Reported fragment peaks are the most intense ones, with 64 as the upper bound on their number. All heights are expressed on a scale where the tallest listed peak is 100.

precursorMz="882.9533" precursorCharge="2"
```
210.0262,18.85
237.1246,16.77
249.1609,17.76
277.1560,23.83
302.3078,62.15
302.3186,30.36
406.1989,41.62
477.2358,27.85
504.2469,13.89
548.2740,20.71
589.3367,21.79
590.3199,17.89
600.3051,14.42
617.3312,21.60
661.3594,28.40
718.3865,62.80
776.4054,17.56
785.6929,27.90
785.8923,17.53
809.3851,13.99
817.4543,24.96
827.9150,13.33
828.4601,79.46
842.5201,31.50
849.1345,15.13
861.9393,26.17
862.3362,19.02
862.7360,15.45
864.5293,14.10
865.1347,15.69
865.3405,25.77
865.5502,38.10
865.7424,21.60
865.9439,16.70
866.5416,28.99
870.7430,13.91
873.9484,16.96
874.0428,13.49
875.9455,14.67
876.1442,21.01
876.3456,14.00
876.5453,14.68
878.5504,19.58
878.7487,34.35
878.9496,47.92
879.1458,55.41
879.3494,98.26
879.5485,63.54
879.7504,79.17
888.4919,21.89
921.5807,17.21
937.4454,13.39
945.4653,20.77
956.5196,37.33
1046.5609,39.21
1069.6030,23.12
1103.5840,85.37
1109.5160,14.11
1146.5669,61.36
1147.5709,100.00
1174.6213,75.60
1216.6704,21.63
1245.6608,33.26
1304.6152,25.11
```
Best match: GEQSFFLQPGEKLER (high)
Chemical formula: C79H121N21O25 | Precursor error: +4.4 ppm | Intensity explained: 10% | Bond coverage: 4 of 14 | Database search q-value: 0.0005 | Taxon: Bos taurus
Labelled peaks:
m/z 828.4601: y7
m/z 956.5196: y8
m/z 1069.6030: y9
m/z 1216.6704: y10
m/z 809.3851: b7
m/z 937.4454: b8
m/z 873.9484: p-H2O++

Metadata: Sample source (organism): Bos taurus. Sample details: material: in vitro matured oocytes (pool of 200). Proteins were digested with trypsin. Measured on Q Exactive.